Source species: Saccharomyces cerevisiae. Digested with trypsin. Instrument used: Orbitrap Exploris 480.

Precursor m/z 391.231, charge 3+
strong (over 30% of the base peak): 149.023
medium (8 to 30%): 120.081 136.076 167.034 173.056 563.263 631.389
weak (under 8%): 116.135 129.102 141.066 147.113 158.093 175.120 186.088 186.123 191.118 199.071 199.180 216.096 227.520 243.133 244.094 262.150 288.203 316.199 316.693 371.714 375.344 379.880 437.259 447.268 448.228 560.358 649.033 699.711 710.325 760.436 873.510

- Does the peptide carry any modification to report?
  Yes, this peptide has carbamidomethylation on K8.

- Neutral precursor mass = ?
  1170.671 Da, from (m/z − 1.00728) × 3.

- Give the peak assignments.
  175.120 → y1+ +R
262.150 → y2+ +S
447.268 → y3+ +K[+57.0215]
560.358 → y4+ +I
631.389 → y5+ +A
316.199 → y5++
760.436 → y6+ +E
873.510 → y7+ +L
437.259 → y7++
186.088 → b2+ +NA
371.714 → y6-H2O++
158.093 → a2+

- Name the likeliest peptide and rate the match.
  1) NALLEAIK[+57.0215]SR: very likely, 90%

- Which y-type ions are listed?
  y1, y2, y3, y4, y5, y6 and y7.

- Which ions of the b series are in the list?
  b2.

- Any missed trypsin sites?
  Count: 0.